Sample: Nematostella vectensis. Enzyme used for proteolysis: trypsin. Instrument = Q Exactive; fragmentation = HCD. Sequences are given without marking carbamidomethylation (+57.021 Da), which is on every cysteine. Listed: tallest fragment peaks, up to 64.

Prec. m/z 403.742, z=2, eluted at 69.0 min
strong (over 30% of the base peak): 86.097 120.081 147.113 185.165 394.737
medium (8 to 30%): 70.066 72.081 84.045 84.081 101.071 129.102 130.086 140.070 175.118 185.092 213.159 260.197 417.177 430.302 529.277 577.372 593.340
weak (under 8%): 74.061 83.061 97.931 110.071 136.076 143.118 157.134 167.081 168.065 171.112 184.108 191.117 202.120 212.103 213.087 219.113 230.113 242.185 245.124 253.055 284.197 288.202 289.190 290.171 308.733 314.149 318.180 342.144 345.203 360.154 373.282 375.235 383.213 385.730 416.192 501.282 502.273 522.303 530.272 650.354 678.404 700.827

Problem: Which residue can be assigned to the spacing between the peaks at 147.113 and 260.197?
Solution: The gap amounts to 113.084; the matching residue is leucine or isoleucine (L/I) at residue mass 113.084.

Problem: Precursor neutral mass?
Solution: Neutral mass: 805.469 Da; formula: (m/z − 1.00728) × 2.

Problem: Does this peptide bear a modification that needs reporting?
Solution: No modification to report.

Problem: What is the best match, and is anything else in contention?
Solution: QTFGLLK [good]

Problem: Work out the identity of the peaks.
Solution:
m/z 86.10: immonium L/I
m/z 120.08: immonium F
m/z 147.11: y1
m/z 394.74: prec-18^2+
m/z 130.09: y1-17
m/z 430.30: y4
m/z 129.10: y1-18
m/z 260.20: y2
m/z 84.08: immonium K-17
m/z 84.05: immonium Q-17
m/z 529.28: b5-18
m/z 101.07: a1
m/z 577.37: y5
m/z 417.18: b4-17
m/z 318.18: int(FGL)
m/z 416.19: b4-18
m/z 212.10: b2-18
m/z 289.19: y5^2+
m/z 213.09: b2-17
m/z 74.06: immonium T
m/z 242.19: y2-18
m/z 360.15: b3-17
m/z 373.28: y3
m/z 171.11: int(GL)
m/z 143.12: int(GL-28)
m/z 202.12: a2
m/z 230.11: b2
Probably mixed in: LVAFISR, 2+, precursor 403.25. Ions: y1 175.12, b2 213.16, b3 284.20, y3 375.24, y4 522.30, y5 593.34